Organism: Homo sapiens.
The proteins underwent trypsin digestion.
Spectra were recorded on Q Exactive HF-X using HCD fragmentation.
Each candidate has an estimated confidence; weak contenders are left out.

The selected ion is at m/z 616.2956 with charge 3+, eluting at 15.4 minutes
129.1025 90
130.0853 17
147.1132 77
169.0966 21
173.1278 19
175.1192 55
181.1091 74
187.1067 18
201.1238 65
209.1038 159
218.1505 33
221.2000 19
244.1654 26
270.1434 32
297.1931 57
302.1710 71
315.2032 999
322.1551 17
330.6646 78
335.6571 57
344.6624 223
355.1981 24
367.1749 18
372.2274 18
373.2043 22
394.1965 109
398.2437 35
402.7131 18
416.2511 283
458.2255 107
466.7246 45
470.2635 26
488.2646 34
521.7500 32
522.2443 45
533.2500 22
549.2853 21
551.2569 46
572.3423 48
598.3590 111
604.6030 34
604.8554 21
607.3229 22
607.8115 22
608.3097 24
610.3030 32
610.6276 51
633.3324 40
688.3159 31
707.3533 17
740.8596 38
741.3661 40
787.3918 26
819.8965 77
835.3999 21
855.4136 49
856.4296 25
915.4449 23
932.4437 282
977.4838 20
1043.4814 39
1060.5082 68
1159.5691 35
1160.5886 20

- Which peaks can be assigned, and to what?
  - 175.1192: y1 +R
- 633.3324: y5
- 835.3999: y7 +SD
- 932.4437: y8 +P
- 466.7246: y8^2
- 1060.5082: y9 +Q
- 1159.5691: y10 +V
- 740.8596: y13^2 +PSH
- 819.8965: y15^2 +SA
- 855.4136: y16^2 +A
- 209.1038: b2 +HA
- 367.1749: b4 +SA
- 551.2569: b6 +PS
- 688.3159: b7 +H
- 344.6624: b7^2
- 787.3918: b8 +V
- 394.1965: b8^2
- 915.4449: b9 +Q
- 458.2255: b9^2
- 1043.4814: y9-17
- 521.7500: y9-18^2
- 522.2443: y9-17^2
- 533.2500: b6-18
- 335.6571: b7-18^2
- 181.1091: a2
- 610.6276: p-17^3
- 169.0966: int. AP
- 741.3661: y13^2 iso1

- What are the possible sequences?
  HASAPSHVQPSDSEKNR
Est. probability: 0.99

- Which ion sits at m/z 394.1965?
  mz=394.1965; ion=b8^2; description=the first 8 residues (HASAPSHV), charge 2+

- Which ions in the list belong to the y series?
  y1, y5, y7, y8, y9, y10, y13, y15 and y16.